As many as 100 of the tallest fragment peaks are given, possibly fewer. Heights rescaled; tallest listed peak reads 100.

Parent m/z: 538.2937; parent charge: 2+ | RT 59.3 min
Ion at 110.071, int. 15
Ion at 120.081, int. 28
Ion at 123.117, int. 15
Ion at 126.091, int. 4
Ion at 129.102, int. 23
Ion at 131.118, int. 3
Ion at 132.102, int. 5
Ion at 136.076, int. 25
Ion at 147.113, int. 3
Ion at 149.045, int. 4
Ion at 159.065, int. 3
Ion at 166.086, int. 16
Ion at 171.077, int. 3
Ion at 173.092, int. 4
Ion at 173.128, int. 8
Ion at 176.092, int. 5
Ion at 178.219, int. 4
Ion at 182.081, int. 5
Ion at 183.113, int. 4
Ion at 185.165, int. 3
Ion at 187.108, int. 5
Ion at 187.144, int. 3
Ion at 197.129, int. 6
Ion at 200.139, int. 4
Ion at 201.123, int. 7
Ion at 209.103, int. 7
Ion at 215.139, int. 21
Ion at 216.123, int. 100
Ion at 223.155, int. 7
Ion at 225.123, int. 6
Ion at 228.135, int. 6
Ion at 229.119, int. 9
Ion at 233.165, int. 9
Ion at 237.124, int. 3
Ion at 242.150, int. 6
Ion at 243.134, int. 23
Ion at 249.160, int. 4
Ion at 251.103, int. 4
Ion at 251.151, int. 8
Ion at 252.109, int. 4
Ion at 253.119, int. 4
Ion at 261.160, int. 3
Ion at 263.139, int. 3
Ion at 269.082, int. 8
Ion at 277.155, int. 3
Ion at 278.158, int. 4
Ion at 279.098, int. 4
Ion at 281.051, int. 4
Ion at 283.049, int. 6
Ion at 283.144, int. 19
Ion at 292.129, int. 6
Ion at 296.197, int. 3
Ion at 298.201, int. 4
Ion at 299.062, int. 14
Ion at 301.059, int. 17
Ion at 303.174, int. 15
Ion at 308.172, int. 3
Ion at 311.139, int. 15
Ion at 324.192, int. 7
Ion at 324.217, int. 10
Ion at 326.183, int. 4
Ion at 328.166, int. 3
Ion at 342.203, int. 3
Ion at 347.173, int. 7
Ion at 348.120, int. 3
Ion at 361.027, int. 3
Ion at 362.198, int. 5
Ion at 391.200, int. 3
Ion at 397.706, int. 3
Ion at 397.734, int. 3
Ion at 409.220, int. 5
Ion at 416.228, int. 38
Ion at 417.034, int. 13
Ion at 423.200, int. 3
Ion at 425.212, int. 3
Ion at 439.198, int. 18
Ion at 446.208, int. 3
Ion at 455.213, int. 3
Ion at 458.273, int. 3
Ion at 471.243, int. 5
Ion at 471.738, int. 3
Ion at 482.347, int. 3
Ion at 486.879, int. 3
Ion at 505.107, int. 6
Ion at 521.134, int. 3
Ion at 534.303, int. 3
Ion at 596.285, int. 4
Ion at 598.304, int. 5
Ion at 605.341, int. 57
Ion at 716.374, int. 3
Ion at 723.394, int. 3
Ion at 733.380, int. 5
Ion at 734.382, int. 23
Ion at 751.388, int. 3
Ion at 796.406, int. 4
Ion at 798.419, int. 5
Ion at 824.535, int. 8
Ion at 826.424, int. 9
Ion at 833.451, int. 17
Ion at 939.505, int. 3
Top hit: ELVEPVSRF - secure, 99%
PTMs: none; Calculated monoisotopic mass: 1074.5710 Da; Share of listed intensity explained: 26%; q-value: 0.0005; Protein's organism: Homo sapiens; Order taken from the database: E1-L2, P5-V6, S7-R8
Peak identities: y5 at 605.341 | imm(F) at 120.081 | y6 at 734.382 | b2 at 243.134 | a2 at 215.139 | y7 at 833.451 | y1 at 166.086 | y5++ at 303.174 | b3-H2O at 324.192 | b2-H2O at 225.123 | b4 at 471.243 | y3 at 409.220 | b3 at 342.203 | y6-H2O at 716.374

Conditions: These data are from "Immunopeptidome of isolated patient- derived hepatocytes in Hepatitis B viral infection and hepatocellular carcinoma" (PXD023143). Sample source (organism): Homo sapiens. The sample: extract: HLA-I bound peptides (immunoprecipitation). Sample preparation did not include digestion with a protease. These are HCD spectra acquired on Orbitrap Fusion Lumos.